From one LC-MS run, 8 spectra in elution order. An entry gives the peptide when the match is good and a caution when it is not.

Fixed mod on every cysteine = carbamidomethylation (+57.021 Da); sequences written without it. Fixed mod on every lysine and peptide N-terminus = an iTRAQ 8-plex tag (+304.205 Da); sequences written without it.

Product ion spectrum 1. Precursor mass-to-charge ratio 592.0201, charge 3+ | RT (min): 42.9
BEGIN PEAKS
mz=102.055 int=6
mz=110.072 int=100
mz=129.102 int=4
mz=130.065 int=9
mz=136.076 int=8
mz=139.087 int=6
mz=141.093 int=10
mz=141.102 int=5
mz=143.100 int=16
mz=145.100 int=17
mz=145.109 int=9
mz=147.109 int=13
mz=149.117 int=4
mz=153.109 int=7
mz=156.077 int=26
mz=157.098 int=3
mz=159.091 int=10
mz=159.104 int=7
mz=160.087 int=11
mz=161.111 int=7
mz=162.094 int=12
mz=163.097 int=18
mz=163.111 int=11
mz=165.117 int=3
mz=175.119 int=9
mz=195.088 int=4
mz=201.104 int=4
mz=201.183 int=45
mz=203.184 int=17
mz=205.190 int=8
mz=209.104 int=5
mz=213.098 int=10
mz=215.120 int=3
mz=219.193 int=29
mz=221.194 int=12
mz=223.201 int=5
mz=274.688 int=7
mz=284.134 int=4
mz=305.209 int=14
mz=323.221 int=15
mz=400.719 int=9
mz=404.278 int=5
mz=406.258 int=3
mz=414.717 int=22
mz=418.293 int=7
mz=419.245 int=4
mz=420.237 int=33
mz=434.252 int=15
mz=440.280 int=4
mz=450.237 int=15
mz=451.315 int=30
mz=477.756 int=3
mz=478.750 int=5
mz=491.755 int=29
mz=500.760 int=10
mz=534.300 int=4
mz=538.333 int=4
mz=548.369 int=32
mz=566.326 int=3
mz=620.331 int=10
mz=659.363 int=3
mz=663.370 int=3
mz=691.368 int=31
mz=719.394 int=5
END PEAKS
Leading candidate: EWAHATIIPK
Posterior probability: 99%
PTMs: only the fixed ones | Chemical formula: C69[13C]14H132N20[15N]2O20 | Residues whose order the peaks leave open: none
What each peak is:
m/z 102.055: imm E
m/z 110.072: imm H
m/z 159.091: imm W
m/z 274.688: y2 2+
m/z 305.209: tag ion
m/z 406.258: a1
m/z 414.717: b4 2+
m/z 434.252: b1
m/z 450.237: b5 2+
m/z 451.315: y1
m/z 491.755: b6-H2O 2+
m/z 500.760: b6 2+
m/z 548.369: y2
m/z 620.331: b2
m/z 663.370: a3
m/z 691.368: b3

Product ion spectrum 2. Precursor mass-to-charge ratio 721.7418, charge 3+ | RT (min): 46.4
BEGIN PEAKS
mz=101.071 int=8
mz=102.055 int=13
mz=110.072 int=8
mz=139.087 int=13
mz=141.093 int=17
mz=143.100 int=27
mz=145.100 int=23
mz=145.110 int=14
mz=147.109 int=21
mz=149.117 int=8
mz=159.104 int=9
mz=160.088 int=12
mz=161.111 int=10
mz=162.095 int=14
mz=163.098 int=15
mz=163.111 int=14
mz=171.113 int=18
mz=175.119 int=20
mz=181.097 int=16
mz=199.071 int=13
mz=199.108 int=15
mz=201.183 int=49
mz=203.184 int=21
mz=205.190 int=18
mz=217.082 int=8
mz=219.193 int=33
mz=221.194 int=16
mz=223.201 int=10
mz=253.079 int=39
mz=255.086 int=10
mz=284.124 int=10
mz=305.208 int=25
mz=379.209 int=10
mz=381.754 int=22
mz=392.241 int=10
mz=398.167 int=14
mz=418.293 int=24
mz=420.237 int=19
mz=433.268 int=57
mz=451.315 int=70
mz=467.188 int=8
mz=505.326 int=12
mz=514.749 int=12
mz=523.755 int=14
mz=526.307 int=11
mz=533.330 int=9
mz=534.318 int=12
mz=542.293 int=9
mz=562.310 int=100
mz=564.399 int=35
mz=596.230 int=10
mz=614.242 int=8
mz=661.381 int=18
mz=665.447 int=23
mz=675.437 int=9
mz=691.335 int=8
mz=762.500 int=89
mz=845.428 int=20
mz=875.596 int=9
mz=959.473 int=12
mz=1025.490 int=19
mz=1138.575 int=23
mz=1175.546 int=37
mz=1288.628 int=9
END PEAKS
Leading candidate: QEPGENSEILPTLK
Posterior probability: 99%
PTMs: only the fixed ones | Chemical formula: C81[13C]14H159N23[15N]2O31 | Residues whose order the peaks leave open: P3-E5, S7-E8
What each peak is:
m/z 101.071: imm Q
m/z 102.055: imm E
m/z 284.124: internal EPG
m/z 381.754: y4 2+
m/z 398.167: internal PGEN
m/z 433.268: b1
m/z 451.315: y1
m/z 534.318: a2
m/z 562.310: b2
m/z 564.399: y2
m/z 614.242: internal PGENSE
m/z 665.447: y3
m/z 762.500: y4
m/z 845.428: b5
m/z 959.473: b6
m/z 1175.546: b8
m/z 1288.628: b9

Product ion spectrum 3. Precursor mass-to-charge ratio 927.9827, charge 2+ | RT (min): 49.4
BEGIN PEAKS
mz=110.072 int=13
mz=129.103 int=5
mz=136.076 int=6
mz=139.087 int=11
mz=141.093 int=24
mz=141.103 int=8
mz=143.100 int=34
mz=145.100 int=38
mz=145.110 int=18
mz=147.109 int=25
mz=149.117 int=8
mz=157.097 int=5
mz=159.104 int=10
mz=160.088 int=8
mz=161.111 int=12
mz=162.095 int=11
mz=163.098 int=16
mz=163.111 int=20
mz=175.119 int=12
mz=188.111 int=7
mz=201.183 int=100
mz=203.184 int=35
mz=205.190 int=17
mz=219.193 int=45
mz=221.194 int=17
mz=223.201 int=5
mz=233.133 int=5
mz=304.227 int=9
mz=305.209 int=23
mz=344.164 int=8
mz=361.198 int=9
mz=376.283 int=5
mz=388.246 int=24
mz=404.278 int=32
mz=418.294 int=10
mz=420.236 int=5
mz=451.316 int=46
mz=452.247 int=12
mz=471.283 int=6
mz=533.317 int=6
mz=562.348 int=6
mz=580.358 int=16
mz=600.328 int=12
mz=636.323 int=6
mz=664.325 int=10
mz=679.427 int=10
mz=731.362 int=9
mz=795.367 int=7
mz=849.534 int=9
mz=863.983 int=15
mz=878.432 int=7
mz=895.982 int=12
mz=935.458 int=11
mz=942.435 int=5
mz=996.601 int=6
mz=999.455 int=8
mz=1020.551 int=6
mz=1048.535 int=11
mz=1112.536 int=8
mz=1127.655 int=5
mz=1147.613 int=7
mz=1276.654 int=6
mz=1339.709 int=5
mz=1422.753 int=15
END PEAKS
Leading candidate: M(ox)M(ox)EMFGLVEK
Posterior probability: 65%
Other candidates: M(ox)MEM(ox)FGLVEK, probability 20%
What each peak is under the best match:
m/z 451.316: y1
m/z 452.247: b1
m/z 562.348: y2-H2O
m/z 580.358: y2
m/z 664.325: b3-CH4SO
m/z 679.427: y3
m/z 795.367: b4-CH4SO
m/z 849.534: y5
m/z 895.982: precursor-CH4SO 2+
m/z 942.435: b5-CH4SO
m/z 996.601: y6
m/z 999.455: b6-CH4SO
m/z 1112.536: b7-CH4SO
m/z 1127.655: y7

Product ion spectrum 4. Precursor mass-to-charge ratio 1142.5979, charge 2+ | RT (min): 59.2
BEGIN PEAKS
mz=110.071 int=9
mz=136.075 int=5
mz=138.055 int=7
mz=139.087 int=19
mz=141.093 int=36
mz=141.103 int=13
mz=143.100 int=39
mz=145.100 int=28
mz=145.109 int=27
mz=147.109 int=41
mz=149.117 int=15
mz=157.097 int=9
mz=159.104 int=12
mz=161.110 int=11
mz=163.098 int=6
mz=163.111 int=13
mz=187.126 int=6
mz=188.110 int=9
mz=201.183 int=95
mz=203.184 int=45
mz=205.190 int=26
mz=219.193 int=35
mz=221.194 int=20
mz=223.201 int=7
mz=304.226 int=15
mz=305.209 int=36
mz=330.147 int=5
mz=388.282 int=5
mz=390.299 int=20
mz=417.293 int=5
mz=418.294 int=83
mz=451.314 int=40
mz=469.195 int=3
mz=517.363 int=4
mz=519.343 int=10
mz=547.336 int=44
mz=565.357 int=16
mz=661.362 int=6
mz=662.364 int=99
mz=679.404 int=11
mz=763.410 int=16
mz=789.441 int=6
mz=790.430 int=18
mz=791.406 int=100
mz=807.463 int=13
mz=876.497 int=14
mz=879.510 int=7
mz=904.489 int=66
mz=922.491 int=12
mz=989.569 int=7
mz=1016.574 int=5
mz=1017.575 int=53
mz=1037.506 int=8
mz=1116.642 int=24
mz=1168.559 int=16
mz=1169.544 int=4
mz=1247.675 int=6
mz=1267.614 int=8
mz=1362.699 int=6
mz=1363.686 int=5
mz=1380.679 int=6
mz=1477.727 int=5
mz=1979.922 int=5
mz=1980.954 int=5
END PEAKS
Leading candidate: LEDEILVMDDQNNK
Posterior probability: 99%
PTMs: only the fixed ones | Chemical formula: C83[13C]14H162N24[15N]2O34S | Residues whose order the peaks leave open: none
What each peak is:
m/z 305.209: tag ion
m/z 390.299: a1
m/z 418.294: b1
m/z 451.314: y1
m/z 519.343: a2
m/z 547.336: b2
m/z 565.357: y2
m/z 662.364: b3
m/z 679.404: y3
m/z 763.410: a4
m/z 790.430: y4-NH3
m/z 791.406: b4
m/z 807.463: y4
m/z 876.497: a5
m/z 904.489: b5
m/z 922.491: y5
m/z 1017.575: b6
m/z 1037.506: y6
m/z 1116.642: b7
m/z 1168.559: y7
m/z 1247.675: b8
m/z 1267.614: y8
m/z 1362.699: b9
m/z 1363.686: y9-NH3
m/z 1477.727: b10

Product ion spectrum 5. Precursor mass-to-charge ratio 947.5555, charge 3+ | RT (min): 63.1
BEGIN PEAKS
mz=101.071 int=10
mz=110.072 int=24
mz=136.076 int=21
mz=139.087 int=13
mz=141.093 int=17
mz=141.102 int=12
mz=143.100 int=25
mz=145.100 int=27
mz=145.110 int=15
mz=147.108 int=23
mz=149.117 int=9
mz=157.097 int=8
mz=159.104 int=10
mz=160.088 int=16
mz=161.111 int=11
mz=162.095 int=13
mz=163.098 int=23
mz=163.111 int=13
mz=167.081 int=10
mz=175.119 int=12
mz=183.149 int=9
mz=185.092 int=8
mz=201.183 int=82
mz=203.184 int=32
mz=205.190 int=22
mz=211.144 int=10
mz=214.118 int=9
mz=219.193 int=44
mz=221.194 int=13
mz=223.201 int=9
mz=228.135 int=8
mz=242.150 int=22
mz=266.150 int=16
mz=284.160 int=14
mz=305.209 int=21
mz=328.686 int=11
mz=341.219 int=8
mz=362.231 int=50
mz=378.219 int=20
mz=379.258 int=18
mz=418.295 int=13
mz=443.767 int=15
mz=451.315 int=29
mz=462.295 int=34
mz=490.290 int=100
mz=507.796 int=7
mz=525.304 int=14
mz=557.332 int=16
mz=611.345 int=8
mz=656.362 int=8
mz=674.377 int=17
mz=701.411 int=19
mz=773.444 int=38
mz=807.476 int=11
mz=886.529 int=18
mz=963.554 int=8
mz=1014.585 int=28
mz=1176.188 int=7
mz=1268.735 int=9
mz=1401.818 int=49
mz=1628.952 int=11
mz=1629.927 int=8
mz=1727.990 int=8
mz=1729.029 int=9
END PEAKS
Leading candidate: GQPSVLQVVNLPIVERPVCK
Posterior probability: 99%
PTMs: only the fixed ones | Chemical formula: C113[13C]14H218N34[15N]2O34S | Residues whose order the peaks leave open: P3-S4, N10-L11, P12-E15, P17-V18
What each peak is:
m/z 101.071: imm Q
m/z 266.150: internal PSV-H2O
m/z 284.160: internal PSV
m/z 305.209: tag ion
m/z 341.219: internal VLQ
m/z 362.231: b1
m/z 451.315: y1
m/z 462.295: a2
m/z 490.290: b2
m/z 525.304: internal PSVLQ
m/z 611.345: y2
m/z 656.362: b4-H2O
m/z 674.377: b4
m/z 701.411: y9 2+
m/z 773.444: b5
m/z 807.476: y4
m/z 886.529: b6
m/z 963.554: y5
m/z 1014.585: b7
m/z 1176.188: y18 2+
m/z 1401.818: y9
m/z 1628.952: y11
m/z 1727.990: y12

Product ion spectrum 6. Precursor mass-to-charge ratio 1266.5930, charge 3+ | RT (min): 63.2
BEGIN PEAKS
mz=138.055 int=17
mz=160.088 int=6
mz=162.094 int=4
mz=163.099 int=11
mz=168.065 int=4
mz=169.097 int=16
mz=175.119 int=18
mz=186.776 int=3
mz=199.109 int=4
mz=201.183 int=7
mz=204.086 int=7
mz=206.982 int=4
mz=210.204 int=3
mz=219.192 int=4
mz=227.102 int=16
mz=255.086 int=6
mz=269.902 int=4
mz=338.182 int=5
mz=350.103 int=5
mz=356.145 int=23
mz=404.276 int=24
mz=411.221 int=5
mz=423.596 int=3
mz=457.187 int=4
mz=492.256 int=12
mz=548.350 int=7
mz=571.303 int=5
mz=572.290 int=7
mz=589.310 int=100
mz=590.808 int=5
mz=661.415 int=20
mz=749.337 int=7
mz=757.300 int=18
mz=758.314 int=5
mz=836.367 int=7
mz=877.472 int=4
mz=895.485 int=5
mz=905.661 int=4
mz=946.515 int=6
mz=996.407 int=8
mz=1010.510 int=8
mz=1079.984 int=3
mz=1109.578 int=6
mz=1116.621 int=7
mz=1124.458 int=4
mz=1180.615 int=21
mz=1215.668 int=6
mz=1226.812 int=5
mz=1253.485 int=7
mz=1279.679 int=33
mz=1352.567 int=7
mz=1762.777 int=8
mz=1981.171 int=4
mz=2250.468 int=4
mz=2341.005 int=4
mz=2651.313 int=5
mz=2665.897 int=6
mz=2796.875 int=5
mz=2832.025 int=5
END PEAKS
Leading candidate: VSGISM(ox)DVAVPEETGQDPALEVEQCSCPPGYR
Posterior probability: 99%
PTMs: oxidation on M6 | Chemical formula: C152[13C]7H253N42[15N]O58S3 | Residues whose order the peaks leave open: S2-I4, S5-M6, P11-D17, P18-E21, P29-G30
What each peak is:
m/z 169.097: internal PA
m/z 175.119: y1
m/z 199.109: internal PE-CO
m/z 227.102: internal PE
m/z 338.182: y2
m/z 350.103: internal SM(ox)D
m/z 356.145: internal PEE
m/z 404.276: b1
m/z 411.221: internal PALE
m/z 492.256: y4
m/z 572.290: y5-NH3
m/z 589.310: y5
m/z 661.415: b4
m/z 749.337: y6
m/z 836.367: y7
m/z 877.472: b6-H2O
m/z 895.485: b6
m/z 946.515: b7-CH4SO
m/z 996.407: y8
m/z 1010.510: b7
m/z 1109.578: b8
m/z 1116.621: b9-CH4SO
m/z 1124.458: y9
m/z 1180.615: b9
m/z 1253.485: y10
m/z 1279.679: b10
m/z 1352.567: y11
m/z 1762.777: y15

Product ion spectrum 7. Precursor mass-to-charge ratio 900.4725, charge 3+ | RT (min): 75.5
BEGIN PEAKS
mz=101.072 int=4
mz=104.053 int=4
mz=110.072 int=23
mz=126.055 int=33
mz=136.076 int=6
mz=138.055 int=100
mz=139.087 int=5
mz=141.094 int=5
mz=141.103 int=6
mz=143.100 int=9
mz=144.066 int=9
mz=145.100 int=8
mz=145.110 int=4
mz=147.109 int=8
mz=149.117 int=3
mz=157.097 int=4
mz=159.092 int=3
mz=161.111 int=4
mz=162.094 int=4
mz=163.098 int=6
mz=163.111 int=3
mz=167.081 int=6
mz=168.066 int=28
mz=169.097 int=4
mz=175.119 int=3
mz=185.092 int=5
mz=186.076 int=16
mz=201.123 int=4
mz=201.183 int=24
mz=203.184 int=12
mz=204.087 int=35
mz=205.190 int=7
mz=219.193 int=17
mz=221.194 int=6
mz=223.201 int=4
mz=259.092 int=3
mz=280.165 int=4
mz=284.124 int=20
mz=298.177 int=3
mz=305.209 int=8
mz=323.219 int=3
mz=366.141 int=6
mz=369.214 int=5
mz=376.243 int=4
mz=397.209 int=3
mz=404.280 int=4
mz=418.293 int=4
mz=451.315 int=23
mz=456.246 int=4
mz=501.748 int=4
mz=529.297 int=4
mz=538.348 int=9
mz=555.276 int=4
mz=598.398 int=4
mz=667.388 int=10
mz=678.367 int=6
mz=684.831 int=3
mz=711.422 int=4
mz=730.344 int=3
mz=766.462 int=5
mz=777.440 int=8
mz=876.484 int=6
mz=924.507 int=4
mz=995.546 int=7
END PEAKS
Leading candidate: ATSNVFAMFDQSQIQEFK
Posterior probability: 90%
PTMs: only the fixed ones | Chemical formula: C107[13C]14H187N29[15N]2O36S | Residues whose order the peaks leave open: T2-N4, M8-E16
What each peak is:
m/z 101.072: imm Q
m/z 104.053: imm M
m/z 305.209: tag ion
m/z 376.243: b1
m/z 451.315: y1
m/z 598.398: y2
m/z 678.367: b4
m/z 777.440: b5
m/z 924.507: b6
m/z 995.546: b7

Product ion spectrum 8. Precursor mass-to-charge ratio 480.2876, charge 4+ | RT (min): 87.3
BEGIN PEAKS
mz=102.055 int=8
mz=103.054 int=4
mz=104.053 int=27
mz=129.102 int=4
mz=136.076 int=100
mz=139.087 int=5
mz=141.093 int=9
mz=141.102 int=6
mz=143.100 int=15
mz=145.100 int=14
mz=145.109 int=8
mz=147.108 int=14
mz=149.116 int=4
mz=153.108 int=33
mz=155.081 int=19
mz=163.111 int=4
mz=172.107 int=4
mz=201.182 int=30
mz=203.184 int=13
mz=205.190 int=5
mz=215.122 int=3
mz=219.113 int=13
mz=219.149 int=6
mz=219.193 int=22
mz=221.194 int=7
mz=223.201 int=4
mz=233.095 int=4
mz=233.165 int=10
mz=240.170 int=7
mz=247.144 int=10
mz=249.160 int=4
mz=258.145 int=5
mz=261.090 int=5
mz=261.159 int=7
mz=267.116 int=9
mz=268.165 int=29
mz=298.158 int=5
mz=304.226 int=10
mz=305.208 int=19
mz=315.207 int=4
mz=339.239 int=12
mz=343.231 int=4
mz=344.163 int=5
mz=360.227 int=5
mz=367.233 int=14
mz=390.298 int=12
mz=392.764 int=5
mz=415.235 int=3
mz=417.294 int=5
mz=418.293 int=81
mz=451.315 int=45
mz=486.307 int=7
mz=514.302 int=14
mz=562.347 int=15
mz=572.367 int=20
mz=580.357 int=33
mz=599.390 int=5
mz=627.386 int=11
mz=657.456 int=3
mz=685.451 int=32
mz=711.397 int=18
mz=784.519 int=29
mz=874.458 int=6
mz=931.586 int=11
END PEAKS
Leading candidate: LPGLVFLYMEK
Posterior probability: 99%
PTMs: only the fixed ones | Chemical formula: C78[13C]14H148N18[15N]2O21S | Residues whose order the peaks leave open: P2-G3
What each peak is:
m/z 102.055: imm E
m/z 104.053: imm M
m/z 136.076: imm Y
m/z 155.081: internal PG
m/z 219.149: internal VF-CO
m/z 233.095: internal ME-CO
m/z 233.165: internal FL-CO
m/z 247.144: internal VF
m/z 261.090: internal ME
m/z 261.159: internal FL
m/z 268.165: internal PGL
m/z 305.208: tag ion
m/z 360.227: internal LVF
m/z 367.233: internal PGLV
m/z 390.298: a1
m/z 418.293: b1
m/z 451.315: y1
m/z 514.302: internal PGLVF
m/z 562.347: y2-H2O
m/z 572.367: b3
m/z 580.357: y2
m/z 627.386: internal PGLVFL
m/z 657.456: a4
m/z 685.451: b4
m/z 711.397: y3
m/z 784.519: b5
m/z 874.458: y4
m/z 931.586: b6

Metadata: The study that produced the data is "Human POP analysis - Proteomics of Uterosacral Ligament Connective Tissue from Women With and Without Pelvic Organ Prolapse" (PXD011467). The sample under study is from Homo sapiens. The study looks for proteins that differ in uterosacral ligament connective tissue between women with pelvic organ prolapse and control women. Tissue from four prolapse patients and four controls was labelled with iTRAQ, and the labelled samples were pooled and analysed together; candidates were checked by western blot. Conditions of this sample: material: uterosacral ligament connective tissue. The proteins underwent trypsin digestion. The instrument used was Q Exactive.